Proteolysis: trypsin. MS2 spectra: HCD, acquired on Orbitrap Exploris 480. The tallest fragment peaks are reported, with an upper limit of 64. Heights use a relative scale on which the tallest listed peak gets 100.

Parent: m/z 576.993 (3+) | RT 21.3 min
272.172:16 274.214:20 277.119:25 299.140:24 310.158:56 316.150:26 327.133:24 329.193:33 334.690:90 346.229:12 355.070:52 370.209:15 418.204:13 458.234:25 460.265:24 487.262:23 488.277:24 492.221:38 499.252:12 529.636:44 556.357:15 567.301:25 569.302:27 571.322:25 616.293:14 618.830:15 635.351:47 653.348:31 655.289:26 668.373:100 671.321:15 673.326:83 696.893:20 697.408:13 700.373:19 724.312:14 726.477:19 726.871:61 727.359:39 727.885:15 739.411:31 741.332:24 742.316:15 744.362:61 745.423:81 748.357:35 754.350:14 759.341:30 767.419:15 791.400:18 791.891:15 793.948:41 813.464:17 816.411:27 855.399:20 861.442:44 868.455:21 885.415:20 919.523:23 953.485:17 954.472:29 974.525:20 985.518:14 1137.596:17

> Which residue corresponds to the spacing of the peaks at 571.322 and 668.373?
The separation is 97.051, consistent with proline (P) at residue mass 97.053.

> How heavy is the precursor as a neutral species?
1727.957 Da. Working: subtract the proton mass 1.00728 from the m/z, then multiply by 3.

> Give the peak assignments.
y(2) +PR at 272.17, y(3) +G at 329.19, y(4) +E at 458.23, y(5) +L at 571.32, y(6) +P at 668.37, y(6)^2+ at 334.69, y(7) +A at 739.41, y(7)^2+ at 370.21, y(8) +E at 868.46, y(13)^2+ at 696.89, y(14)^2+ +P at 745.42, y(15)^2+ +P at 793.95, y(15)^3+ at 529.64

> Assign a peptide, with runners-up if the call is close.
AAPPPKVSLEAPLEGPR
Certainty: firm, 99%
Probably mixed in: FESEVYILSKDEGGR (3+, m/z 576.95): b(2) at 277.12, y(4) at 418.20, y(7) at 748.36, y(8) at 861.44, y(9) at 974.53, y(10) at 1137.60